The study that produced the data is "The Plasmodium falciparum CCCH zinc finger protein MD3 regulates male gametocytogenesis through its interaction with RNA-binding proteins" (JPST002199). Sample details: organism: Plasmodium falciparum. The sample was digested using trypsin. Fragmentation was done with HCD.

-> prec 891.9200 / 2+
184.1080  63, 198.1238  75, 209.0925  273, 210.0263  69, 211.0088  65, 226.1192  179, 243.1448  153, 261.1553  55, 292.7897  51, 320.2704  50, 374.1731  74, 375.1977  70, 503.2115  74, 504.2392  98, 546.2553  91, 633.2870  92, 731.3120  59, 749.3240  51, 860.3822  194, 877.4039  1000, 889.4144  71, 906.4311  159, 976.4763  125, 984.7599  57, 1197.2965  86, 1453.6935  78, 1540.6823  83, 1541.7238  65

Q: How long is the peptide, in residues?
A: Number of residues: 15.

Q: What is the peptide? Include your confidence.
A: NKSTDNFVPFEENNK
Estimated probability: 0.99

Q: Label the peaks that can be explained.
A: y7+ at 877.4039, y7-NH3+ at 860.3822, b2-NH3+ at 226.1192, b8+ at 906.4311, b2+ at 243.1448, y8+ at 976.4763, y4+ at 504.2392, y5+ at 633.2870, b5+ at 546.2553, y13+ at 1540.6823, int(PFEE) at 503.2115, int(PFE) at 374.1731, b8-NH3+ at 889.4144, y3+ at 375.1977, y2+ at 261.1553

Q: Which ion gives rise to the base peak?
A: That peak, m/z 877.4039, is y7+: the last 7 residues (PFEENNK), charge 1+.